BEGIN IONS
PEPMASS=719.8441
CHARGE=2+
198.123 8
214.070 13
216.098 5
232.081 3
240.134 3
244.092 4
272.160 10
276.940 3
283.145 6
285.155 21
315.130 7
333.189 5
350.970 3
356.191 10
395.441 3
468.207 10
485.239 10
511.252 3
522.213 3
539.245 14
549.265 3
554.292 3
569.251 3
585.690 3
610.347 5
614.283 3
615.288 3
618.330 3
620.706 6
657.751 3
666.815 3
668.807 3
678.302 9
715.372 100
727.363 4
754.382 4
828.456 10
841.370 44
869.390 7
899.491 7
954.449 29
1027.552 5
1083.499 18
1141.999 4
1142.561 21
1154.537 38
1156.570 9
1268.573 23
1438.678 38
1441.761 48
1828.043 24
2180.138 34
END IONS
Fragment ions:
841.370 → y7+
1438.678 → parent+
1154.537 → y10+
954.449 → y8+
1268.573 → y11+
285.155 → b2+
1083.499 → y9+
468.207 → b4-NH3+
485.239 → b4+
356.191 → b3+
678.302 → y6+
315.130 → NAE internal
333.189 → y3+
549.265 → y5+
569.251 → y10-NH3++
Plausible peptides:
  [Carbamidomethyl]-LNAEIYETDASR (0.35)
  [Carbamidomethyl]-INAEIYETDASR (0.35)
I/L variants: identical fragment masses.
Precursor neutral mass: 1437.674 Da

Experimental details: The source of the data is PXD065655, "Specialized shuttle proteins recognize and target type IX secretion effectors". Sample from Flavobacterium johnsoniae. The study asks which PorP/SprF-like shuttle proteins recognize Type B C-terminal domains (CTDs) of type IX secretion substrates in Flavobacterium johnsoniae. Strains producing sfGFP fused to various CTDs, or periplasmic sfGFP as a control, were cross-linked and anti-GFP pull-downs were analysed by label-free quantitative proteomics, with three biological replicates each injected three times. Sample details: strain: CJ1827 (streptomycin-resistant derivative of ATCC 17061); material: cell lysate; medium: Casitone Yeast Extract (CYE); extract: anti-GFP co-immunoprecipitation after DSSO cross-linking. The digestion used trypsin. The instrument was Q Exactive Plus. Where isotope peaks gave a fragment's charge, it was converted to its singly charged m/z.